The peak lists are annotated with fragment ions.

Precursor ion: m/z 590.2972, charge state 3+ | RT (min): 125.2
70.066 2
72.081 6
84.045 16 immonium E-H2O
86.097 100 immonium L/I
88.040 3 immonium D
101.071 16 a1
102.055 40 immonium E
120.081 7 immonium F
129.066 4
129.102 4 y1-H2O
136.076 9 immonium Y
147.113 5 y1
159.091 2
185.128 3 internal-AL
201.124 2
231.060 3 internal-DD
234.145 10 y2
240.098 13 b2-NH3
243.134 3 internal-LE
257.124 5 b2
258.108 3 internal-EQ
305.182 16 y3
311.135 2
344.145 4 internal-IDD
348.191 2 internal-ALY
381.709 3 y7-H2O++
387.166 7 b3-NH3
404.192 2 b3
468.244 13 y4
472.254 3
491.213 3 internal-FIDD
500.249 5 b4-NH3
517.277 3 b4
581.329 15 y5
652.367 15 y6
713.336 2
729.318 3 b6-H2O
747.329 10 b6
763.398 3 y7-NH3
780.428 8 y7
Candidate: QQFIDDLEQALYASK
Match confidence: 99%
Modified residues: none
Monoisotopic mass: 1767.8679 Da
Mass error: +1.0 ppm
Bond coverage: 11 of 14
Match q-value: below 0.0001
Precursor neutral mass: 1767.870 Da
Residues whose order the peaks leave open: L7-E8

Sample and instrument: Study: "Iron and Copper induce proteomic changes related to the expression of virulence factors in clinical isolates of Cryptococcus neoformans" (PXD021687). Source organism: Cryptococcus neoformans VNI. Conditions of this sample: strain: clinical isolate 2807 (VNI); material: cytoplasmic protein extract of yeast cells; medium: minimal medium. Protease: trypsin. Acquisition was done on Q Exactive HF.